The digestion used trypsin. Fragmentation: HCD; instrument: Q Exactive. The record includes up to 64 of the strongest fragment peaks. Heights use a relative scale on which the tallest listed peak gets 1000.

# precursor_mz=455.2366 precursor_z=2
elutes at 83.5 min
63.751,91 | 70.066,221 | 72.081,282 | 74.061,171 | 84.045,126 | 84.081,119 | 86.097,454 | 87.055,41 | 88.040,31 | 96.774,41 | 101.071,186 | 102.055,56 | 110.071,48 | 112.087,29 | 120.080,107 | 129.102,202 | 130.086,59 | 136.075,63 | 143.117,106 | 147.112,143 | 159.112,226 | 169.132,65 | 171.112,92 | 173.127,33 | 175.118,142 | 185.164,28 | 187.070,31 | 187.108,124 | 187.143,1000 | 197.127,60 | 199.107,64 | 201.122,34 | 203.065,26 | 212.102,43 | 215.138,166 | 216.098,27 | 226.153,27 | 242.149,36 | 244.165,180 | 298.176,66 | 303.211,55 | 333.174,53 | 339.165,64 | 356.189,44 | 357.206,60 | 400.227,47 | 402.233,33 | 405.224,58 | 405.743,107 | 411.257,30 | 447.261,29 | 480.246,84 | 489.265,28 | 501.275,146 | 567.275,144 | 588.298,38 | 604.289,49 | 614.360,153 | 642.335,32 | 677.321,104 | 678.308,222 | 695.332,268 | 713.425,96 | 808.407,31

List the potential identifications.
TLQSFGEK, 0.99

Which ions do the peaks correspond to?
a1 (74.061); imm. E-H2O (84.045); imm. K-NH3 (84.081); imm. L/I (86.097); imm. Q (101.071); imm. E (102.055); imm. F (120.080); y1-H2O (129.102); y1-NH3 (130.086); y1 (147.112); int. GE (187.070); a2 (187.143); b2-H2O (197.127); b2 (215.138); int. QS (216.098); int. LQ (242.149); y3 (333.174); y6-H2O^2 (339.165); y4 (480.246); y5 (567.275); y6-H2O (677.321); y6-NH3 (678.308); y6 (695.332)

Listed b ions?
b2.

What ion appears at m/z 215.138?
m/z 215.138 is identified as b2, representing the first 2 residues (TL), charge 1+.

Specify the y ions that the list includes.
y1, y3, y4, y5 and y6.